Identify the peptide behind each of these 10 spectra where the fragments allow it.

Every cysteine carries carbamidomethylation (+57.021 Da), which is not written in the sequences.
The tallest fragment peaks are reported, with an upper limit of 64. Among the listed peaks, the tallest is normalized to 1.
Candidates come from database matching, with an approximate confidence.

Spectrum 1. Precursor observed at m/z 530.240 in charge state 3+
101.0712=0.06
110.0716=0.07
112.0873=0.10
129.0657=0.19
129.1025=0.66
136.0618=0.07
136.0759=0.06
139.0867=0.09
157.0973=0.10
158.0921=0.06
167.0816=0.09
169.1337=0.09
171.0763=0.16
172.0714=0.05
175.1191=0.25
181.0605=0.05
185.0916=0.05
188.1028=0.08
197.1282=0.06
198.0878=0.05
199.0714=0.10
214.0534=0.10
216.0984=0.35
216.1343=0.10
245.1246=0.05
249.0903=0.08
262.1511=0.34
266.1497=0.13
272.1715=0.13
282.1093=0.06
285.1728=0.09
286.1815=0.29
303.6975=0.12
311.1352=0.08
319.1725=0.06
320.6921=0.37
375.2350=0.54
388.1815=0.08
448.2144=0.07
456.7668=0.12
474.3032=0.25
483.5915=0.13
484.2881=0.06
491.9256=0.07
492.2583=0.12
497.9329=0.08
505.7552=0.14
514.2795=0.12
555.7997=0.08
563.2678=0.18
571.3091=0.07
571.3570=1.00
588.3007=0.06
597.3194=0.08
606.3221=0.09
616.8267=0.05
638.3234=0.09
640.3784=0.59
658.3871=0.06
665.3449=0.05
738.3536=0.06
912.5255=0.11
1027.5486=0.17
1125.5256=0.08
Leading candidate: no peptide assigned
Neutral mass: 1587.698 Da

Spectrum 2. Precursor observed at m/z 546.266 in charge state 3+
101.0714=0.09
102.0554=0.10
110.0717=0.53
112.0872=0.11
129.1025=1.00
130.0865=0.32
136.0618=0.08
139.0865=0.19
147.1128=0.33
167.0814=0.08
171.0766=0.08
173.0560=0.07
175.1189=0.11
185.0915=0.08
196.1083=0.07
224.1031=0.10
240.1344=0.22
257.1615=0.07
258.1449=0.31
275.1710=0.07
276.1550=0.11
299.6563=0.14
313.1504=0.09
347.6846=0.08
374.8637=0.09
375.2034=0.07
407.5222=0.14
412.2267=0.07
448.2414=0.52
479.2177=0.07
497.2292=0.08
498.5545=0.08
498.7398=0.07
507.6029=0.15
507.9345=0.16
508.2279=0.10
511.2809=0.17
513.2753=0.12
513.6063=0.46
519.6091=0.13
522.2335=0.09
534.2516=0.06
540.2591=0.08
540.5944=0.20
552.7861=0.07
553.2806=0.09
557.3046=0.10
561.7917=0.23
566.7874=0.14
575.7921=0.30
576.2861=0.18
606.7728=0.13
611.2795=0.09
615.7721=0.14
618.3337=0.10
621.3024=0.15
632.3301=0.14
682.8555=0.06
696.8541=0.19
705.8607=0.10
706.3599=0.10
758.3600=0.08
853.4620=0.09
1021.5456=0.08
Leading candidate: unknown
Neutral mass: 1635.776 Da

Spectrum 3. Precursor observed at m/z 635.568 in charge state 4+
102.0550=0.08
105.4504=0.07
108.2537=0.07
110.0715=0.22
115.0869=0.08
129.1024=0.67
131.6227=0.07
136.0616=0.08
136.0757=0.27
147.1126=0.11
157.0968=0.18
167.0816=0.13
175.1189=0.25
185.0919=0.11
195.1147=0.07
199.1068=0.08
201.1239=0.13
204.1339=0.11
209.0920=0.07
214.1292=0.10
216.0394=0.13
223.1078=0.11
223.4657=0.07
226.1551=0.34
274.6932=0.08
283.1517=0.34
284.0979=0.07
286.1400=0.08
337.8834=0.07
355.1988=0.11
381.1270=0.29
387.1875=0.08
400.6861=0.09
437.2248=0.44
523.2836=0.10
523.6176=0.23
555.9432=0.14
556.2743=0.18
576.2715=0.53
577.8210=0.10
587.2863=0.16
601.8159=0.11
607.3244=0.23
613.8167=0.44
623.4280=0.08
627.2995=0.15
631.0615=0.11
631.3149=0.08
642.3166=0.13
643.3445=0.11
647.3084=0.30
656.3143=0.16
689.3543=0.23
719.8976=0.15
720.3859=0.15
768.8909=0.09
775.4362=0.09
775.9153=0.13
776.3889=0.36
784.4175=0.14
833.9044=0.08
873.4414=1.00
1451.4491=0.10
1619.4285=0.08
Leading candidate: no reliable match
Neutral mass: 2538.243 Da

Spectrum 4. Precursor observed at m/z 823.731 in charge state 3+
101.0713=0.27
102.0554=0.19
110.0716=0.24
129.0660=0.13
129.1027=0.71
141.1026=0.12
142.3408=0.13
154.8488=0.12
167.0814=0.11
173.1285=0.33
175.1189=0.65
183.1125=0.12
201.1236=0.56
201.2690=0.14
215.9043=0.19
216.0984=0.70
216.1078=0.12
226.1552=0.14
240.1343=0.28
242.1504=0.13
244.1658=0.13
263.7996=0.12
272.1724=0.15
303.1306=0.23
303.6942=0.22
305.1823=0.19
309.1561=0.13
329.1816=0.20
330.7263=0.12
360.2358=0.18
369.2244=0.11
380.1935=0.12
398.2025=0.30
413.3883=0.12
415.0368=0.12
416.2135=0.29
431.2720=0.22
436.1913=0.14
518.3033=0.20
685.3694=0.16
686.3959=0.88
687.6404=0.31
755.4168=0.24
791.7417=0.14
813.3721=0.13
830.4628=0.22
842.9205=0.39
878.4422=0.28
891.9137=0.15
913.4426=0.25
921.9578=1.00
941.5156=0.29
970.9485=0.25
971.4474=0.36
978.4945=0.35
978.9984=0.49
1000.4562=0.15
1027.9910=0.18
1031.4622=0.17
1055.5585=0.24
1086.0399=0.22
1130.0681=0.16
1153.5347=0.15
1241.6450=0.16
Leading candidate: LSSQISAGEEKWNSVS[Phospho]PASAGKR
ID confidence: firm, 98%
Modified residues: phosphorylation on S16 | Monoisotopic mass: 2468.1697 Da | Protein: Protein LYRIC (MTDH, Q86UE4) | Organism: Homo sapiens | Neutral mass: 2468.171 Da
Interpreted peaks: y18-H3PO4^2+ 921.96 | y7 686.40 | int. SQ 216.10 | y1 175.12 | b2 201.12 | y19-H3PO4^2+ isotope 979.00 | y16-H3PO4^2+ 842.92 | y18^2+ isotope 971.45 | y19-H3PO4^2+ 978.49 | a2 173.13 | b4-H2O 398.20 | b4 416.21 | y10-H3PO4 941.52 | y17-H3PO4^2+ 878.44 | immonium Q 101.07 | y18^2+ 970.95 | y11-H3PO4 1055.56 | y8-H3PO4 755.42 | int. SSQ 303.13 | y4 431.27 | y21-H3PO4^2+ 1086.04 | int. SQI 329.18 | y5 518.30 | immonium E 102.06 | y3 360.24 | y13-H3PO4^2+ 685.37 | y12-H3PO4 1241.65 | y16^2+ 891.91 | y11 1153.53 | int. QI 242.15 | int. AG 129.07 | b2-H2O 183.11

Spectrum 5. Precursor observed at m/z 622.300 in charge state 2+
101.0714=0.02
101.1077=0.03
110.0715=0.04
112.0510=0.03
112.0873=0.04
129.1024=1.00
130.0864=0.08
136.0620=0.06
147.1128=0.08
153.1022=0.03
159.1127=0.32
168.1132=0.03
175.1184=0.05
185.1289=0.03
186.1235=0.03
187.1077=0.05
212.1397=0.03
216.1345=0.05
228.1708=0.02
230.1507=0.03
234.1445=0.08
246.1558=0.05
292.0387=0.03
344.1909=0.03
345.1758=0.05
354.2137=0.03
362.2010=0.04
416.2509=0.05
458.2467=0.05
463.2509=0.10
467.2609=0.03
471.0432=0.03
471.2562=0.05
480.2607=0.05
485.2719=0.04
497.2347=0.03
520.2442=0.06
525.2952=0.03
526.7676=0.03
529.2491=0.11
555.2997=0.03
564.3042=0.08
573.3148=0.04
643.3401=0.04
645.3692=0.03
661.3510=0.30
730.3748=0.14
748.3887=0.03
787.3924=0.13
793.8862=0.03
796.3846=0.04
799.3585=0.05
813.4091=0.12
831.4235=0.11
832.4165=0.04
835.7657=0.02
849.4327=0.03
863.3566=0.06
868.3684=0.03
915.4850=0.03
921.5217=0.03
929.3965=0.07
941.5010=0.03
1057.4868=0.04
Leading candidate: SVKTS[Phospho]PTTQSK
ID confidence: good, 95%
Modified residues: phosphorylation on S5 | Monoisotopic mass: 1242.5857 Da | Protein: Telomere-associated protein RIF1 (RIF1, Q5UIP0) | Organism: Homo sapiens | Neutral mass: 1242.585 Da
Interpreted peaks: y1-H2O 129.10 | a2 159.11 | y6 661.35 | y7-H3PO4 730.37 | y8-H3PO4 831.42 | y9^2+ 529.25 | y4 463.25 | y1 147.11 | y5 564.30 | y2 234.14 | y1-NH3 130.09 | y8 929.40 | y9-H2O^2+ 520.24 | y3-NH3 345.18 | b4 416.25 | y2-H2O 216.13 | y9-H3PO4^2+ 480.26 | b2 187.11 | precursor-H3PO4^2+ 573.31 | y6-H2O 643.34 | y3 362.20 | y9 1057.49 | b5-H3PO4 485.27 | y8-H3PO4 isotope 832.42 | int. KT-H2O 212.14 | y3-H2O 344.19 | int. KT 230.15 | immonium K 101.11 | int. VK 228.17 | immonium Q 101.07

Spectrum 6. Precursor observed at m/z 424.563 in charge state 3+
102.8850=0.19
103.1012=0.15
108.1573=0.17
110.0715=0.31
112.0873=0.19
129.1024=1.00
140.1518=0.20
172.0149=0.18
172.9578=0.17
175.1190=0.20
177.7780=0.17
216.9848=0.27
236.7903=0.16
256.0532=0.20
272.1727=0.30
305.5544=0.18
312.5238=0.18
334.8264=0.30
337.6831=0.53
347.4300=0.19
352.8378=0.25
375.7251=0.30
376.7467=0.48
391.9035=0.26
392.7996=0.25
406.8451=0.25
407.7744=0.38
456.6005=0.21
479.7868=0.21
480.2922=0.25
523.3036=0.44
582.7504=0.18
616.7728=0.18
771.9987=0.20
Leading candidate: KSHS[Phospho]PVKRPR
ID confidence: good, 95%
Other candidates: KS[Phospho]HSPVKRPR, speculative, 5%
These differ only in where the modification sits.
Modified residues: phosphorylation on S4 | Monoisotopic mass: 1270.6660 Da | Protein: Endonuclease III-like protein 1 (NTHL1, P78549) | Organism: Homo sapiens | Neutral mass: 1270.667 Da
Interpreted peaks (top candidate): y6^2+ 376.75 | y9-H3PO4^2+ 523.30 | immonium H 110.07 | y2 272.17 | precursor-H3PO4^3+ 391.90 | y8-H3PO4^2+ isotope 480.29 | y8-H3PO4^2+ 479.79 | y1 175.12 | immonium R-NH3 112.09

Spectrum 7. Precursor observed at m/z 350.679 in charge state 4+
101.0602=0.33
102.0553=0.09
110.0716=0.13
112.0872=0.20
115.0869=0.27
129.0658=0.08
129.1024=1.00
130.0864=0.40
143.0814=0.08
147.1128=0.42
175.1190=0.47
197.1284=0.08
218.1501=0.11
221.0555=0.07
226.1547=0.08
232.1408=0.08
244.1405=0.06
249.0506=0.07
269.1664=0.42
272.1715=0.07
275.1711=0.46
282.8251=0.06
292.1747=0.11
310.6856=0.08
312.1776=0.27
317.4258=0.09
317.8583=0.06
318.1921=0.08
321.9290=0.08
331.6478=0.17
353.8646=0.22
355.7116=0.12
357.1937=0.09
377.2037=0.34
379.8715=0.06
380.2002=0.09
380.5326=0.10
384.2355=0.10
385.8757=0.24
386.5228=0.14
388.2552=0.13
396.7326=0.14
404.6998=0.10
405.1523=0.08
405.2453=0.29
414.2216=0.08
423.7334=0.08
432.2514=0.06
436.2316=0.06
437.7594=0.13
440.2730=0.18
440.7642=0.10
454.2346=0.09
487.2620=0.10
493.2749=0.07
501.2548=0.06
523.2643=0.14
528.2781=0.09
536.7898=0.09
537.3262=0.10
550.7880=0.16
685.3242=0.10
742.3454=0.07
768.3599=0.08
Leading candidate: KTS[Phospho]ESRDKLGAK
ID confidence: tentative, 55%
Other candidates: KTSES[Phospho]RDKLGAK, speculative, 25%; KT[Phospho]SESRDKLGAK, speculative, 20%
These differ only in where the modification sits.
Protein: Thyroid hormone receptor-associated protein 3 (THRAP3, Q9Y2W1) | Organism: Homo sapiens | Neutral mass: 1398.687 Da
Interpreted peaks (top candidate): y1-H2O 129.10 | y3 275.17 | y1 147.11 | y1-NH3 130.09 | immonium R-NH3 112.09 | y8^2+ 437.76 | y4 388.26 | y8^3+ 292.17 | y2 218.15 | y10-H3PO4^2+ 536.79 | immonium E 102.06 | y9-H2O^2+ 493.27

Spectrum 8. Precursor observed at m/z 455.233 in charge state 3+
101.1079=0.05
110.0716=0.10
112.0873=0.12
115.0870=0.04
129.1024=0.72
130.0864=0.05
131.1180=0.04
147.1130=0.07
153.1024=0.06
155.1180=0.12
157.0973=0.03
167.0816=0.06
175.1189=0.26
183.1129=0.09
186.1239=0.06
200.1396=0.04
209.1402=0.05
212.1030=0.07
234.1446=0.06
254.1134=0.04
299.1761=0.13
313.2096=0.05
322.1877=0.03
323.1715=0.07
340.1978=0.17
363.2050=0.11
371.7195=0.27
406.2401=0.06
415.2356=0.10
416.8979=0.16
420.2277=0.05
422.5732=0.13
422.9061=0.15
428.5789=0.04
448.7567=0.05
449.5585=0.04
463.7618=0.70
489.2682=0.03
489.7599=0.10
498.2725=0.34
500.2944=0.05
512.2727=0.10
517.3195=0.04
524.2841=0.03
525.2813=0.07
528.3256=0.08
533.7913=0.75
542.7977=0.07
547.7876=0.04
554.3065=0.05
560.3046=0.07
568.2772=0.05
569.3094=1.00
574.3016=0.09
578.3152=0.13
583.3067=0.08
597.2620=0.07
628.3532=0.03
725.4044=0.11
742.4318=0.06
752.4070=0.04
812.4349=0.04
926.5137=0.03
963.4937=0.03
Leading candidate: KAAS[Phospho]PSPQSVRR
ID confidence: firm, 99%
Modified residues: phosphorylation on S4 | Monoisotopic mass: 1362.6769 Da | Protein: Serine/arginine repetitive matrix protein 1 (SRRM1, Q8IYB3) | Organism: Homo sapiens | Neutral mass: 1362.677 Da
Interpreted peaks: y11-H3PO4^2+ 569.31 | y10-H3PO4^2+ 533.79 | y8^2+ 463.76 | y9-H3PO4^2+ 498.27 | y6^2+ 371.72 | y1 175.12 | b4-H3PO4 340.20 | precursor-H3PO4^3+ isotope 422.91 | precursor-H3PO4^3+ 422.57 | immonium R-NH3 112.09 | y6-NH3 725.40 | y6-NH3^2+ 363.21 | y7^2+ 415.24 | b2-NH3 183.11 | y6 742.43 | y4-NH3 500.29 | a1 101.11 | y2-H2O 313.21 | precursor-NH3^3+ 449.56 | y4 517.32 | b2 200.14 | y7-NH3 812.43 | y5-NH3 628.35 | b6-H3PO4 524.28 | y8 926.51

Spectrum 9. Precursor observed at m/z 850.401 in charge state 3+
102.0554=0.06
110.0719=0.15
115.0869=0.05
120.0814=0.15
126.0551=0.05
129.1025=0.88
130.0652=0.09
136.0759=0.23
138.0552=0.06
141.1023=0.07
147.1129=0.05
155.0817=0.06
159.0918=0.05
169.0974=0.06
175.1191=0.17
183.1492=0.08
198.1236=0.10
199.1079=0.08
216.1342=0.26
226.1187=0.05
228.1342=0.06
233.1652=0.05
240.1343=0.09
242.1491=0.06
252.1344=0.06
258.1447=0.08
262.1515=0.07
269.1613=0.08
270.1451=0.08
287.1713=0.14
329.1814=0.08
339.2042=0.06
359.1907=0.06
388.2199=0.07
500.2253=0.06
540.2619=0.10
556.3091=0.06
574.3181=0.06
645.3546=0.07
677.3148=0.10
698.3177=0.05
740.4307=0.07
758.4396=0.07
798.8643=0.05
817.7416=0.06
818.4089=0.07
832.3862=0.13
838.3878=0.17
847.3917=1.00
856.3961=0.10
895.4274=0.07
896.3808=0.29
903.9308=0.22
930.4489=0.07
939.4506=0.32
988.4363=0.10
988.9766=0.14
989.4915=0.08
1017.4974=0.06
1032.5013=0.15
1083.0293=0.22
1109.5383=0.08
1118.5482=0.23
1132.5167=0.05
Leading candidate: SKATSVALPGWS[Phospho]PSETRSSFMSR
ID confidence: speculative, 35%
Other candidates: SKATSVALPGWSPSETRSS[Phospho]FMSR, speculative, 20%; SKATSVALPGWSPSETRS[Phospho]SFMSR, speculative, 15%; SKATSVALPGWSPS[Phospho]ETRSSFMSR, speculative, 15%
These differ only in where the modification sits.
Protein: Serine/threonine-protein kinase N2 (PKN2, Q16513) | Organism: Homo sapiens | Neutral mass: 2548.181 Da
Interpreted peaks (top candidate): y15-H3PO4^2+ 847.39 | y17-H3PO4^2+ 939.45 | y15^2+ 896.38 | b2 216.13 | y21-H3PO4^2+ 1118.55 | y16-H3PO4^2+ 903.93 | y20-H3PO4^2+ 1083.03 | y1 175.12 | immonium F 120.08 | y19-H3PO4^2+ 1032.50 | b3 287.17 | y18-H3PO4^2+ 988.98 | b2-H2O 198.12 | y17^2+ 988.44 | y4 540.26 | y12-H3PO4^2+ 677.31 | int. SVA-H2O 240.13 | b3-NH3 270.15 | y18-H3PO4^2+ isotope 989.49 | b2-NH3 199.11 | b3-H2O 269.16 | int. SVA 258.14 | b4 388.22 | b8-H2O 740.43 | b8 758.44 | y2 262.15 | b7 645.35 | b6-H2O 556.31 | int. ATSV 359.19 | int. ALPG 339.20 | b6 574.32 | immonium E 102.06 | precursor-H3PO4^3+ 817.74 | int. PG 155.08 | y14-H3PO4^2+ 798.86 | immonium W 159.09

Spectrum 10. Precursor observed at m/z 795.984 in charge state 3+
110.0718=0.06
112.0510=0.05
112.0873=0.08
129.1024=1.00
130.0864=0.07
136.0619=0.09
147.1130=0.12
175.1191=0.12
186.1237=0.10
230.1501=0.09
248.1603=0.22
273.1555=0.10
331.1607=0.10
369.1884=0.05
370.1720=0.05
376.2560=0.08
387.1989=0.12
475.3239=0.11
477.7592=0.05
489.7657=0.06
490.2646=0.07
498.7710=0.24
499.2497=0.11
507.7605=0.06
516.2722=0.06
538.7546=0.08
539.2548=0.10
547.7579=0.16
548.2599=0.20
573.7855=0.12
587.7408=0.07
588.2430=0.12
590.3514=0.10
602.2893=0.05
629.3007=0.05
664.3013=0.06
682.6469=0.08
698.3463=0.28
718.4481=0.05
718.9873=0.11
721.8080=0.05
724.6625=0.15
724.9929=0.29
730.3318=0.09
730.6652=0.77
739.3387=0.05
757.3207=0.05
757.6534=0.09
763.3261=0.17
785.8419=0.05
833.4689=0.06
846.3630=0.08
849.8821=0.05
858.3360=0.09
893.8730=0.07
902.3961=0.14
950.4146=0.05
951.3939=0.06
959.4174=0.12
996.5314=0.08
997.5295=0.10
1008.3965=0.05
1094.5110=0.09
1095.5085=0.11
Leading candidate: SGKNSQEDS[Phospho]EDS[Phospho]EDKDVKTK
ID confidence: firm, 98%
Modified residues: phosphorylation on S9 and phosphorylation on S12 | Monoisotopic mass: 2384.9258 Da | Protein: Nuclear ubiquitous casein and cyclin-dependent kinase substrate 1 (NUCKS1, Q9H1E3) | Organism: Homo sapiens | Neutral mass: 2384.930 Da
Interpreted peaks: y1-H2O 129.10 | y2 248.16 | precursor-H3PO4^3+ 763.33 | y1 147.11 | b4 387.20 | y10-H3PO4^2+ 573.79 | y4 475.32 | y5 590.35 | b3 273.16 | y2-H2O 230.15 | y3 376.26 | b8 846.36 | y1-NH3 130.09 | y9-H3PO4^2+ 516.27 | y16-H3PO4^2+ 951.39 | y7 833.47 | y6 718.45 | b4-NH3 370.17 | b6 602.29 | b4-H2O 369.19 | y12-H3PO4^2+ 721.81

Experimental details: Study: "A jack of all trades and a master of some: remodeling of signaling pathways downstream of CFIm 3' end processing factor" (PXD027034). Source species: Homo sapiens. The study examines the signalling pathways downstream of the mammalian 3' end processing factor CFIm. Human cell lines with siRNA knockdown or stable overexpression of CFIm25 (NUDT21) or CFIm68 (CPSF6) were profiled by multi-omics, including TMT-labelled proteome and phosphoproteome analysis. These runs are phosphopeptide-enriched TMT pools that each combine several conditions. Analysis was carried out on Q Exactive HF.